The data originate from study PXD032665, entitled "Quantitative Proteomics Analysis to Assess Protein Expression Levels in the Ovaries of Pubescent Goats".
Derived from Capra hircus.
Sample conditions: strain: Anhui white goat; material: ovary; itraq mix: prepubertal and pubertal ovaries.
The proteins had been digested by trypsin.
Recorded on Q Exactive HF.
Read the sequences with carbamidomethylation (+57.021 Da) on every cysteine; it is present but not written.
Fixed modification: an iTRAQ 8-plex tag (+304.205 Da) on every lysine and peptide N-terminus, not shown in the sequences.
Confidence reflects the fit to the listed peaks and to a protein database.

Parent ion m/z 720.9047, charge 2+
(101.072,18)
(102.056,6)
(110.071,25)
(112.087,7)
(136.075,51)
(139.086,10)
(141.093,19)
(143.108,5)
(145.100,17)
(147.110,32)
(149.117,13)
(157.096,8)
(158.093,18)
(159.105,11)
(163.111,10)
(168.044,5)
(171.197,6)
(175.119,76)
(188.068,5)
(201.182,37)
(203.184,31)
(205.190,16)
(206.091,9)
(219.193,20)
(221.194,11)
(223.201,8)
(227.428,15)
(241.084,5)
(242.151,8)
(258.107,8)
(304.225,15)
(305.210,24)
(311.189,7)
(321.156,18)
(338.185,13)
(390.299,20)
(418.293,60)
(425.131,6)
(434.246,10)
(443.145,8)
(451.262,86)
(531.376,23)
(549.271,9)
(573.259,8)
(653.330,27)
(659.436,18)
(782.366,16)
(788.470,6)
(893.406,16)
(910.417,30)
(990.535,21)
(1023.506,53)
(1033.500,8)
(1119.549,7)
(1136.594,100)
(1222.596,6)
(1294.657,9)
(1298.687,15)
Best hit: LLQESDLYR (prob. 99%)
Matched intensity: 55%
Observed mass: 1439.795 Da
Fragment assignments: Q immonium (101.07), E immonium (102.06), R-NH3 immonium (112.09), Y immonium (136.08), y1-NH3 (158.09), y1 (175.12), int. QE (258.11), whole tag (305.21), y2-NH3 (321.16), y2 (338.19), a1 (390.30), b1 (418.29), y3-NH3 (434.25), y3 (451.26), b2 (531.38), y4-NH3 (549.27), y5 (653.33), b3 (659.44), y6 (782.37), b4 (788.47), y7-NH3 (893.41), y7 (910.42), b6 (990.54), y8 (1023.51)